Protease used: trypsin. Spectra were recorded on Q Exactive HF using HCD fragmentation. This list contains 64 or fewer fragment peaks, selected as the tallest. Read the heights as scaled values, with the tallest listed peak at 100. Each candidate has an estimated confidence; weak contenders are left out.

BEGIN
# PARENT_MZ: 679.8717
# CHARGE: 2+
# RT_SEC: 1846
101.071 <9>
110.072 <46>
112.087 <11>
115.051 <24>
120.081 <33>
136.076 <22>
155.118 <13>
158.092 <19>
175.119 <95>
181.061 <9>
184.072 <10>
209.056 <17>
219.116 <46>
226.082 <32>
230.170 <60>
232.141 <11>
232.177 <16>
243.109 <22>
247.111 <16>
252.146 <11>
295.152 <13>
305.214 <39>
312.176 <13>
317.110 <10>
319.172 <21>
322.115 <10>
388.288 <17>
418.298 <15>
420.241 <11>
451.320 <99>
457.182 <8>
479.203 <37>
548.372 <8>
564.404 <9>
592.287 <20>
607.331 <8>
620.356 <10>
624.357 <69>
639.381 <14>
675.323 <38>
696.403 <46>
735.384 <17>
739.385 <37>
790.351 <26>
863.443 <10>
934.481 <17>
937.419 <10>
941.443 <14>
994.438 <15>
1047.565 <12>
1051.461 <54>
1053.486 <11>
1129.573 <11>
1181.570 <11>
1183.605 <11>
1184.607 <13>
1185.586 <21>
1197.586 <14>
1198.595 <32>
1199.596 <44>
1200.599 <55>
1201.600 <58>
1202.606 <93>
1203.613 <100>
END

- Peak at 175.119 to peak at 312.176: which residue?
  It works out to 137.057, which fits histidine (H) (residue mass 137.059).

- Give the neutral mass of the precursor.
  1357.729 Da [(m/z − 1.00728) × 2].

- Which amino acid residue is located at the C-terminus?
  Residue: arginine (R).

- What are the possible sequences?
  #1 (+304.21)-LSDDQALHR (99%)

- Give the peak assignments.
  175.119 y1, 312.176 y2, 624.357 y5, 739.385 y6, 941.443 y8, 418.298 b1, 620.356 b3, 735.384 b4, 863.443 b5, 934.481 b6, 1047.565 b7, 158.092 y1-NH3, 295.152 y2-NH3, 607.331 y5-NH3, 101.071 Q immonium, 110.072 H immonium, 112.087 R-NH3 immonium, 305.214 cleaved tag

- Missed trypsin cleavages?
  Zero missed sites.

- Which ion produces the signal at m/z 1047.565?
  The ion at m/z 1047.565 is b7, corresponding to the first 7 residues (LSDDQAL), charge 1+.

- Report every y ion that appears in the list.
  y1, y2, y5, y6 and y8.

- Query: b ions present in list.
  b1, b3, b4, b5, b6 and b7.